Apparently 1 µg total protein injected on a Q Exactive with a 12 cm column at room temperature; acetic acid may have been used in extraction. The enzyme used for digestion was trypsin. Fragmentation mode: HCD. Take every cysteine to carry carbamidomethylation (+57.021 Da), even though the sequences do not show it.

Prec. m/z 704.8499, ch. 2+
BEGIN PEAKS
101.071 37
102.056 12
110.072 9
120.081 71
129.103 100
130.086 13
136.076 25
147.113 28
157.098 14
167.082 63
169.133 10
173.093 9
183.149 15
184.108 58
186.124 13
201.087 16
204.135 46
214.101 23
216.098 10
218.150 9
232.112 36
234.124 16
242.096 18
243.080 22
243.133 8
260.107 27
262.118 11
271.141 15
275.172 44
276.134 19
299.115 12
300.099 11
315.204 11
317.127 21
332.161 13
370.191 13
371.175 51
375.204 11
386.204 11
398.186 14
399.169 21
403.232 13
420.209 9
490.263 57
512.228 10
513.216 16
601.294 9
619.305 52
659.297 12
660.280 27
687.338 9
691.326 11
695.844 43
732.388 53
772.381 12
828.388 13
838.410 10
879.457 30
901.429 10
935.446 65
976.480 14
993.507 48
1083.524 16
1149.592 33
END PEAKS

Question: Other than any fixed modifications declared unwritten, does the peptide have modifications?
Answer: Modifications to report: none.

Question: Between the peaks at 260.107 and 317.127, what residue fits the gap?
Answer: The separation is 57.020, consistent with glycine (G) at residue mass 57.021.

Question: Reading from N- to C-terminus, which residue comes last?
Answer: Residue: lysine (K).

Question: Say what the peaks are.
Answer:
mz,ion
147.113,y1
204.135,y2
275.172,y3
403.232,y4
490.263,y5
619.305,y6
732.388,y7
879.457,y8
993.507,y9
1149.592,y11
260.107,b2
317.127,b3
129.103,y1-H2O
130.086,y1-NH3
186.124,y2-H2O
386.204,y4-NH3
601.294,y6-H2O
976.480,y9-NH3
242.096,b2-H2O
243.080,b2-NH3
299.115,b3-H2O
300.099,b3-NH3
398.186,b4-H2O
399.169,b4-NH3
512.228,b5-H2O
513.216,b5-NH3
659.297,b6-H2O
660.280,b6-NH3
772.381,b7-H2O
901.429,b8-H2O
101.071,a1
232.112,a2
695.844,p-H2O^2+
157.098,int. GV
216.098,int. SQ
234.124,int. NF-CO
243.133,int. LE
262.118,int. NF
271.141,int. GVN
375.204,int. NFL
102.056,immonium E
120.081,immonium F

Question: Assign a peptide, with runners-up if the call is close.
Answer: QMGVNFLESQAGK
Confidence: 0.99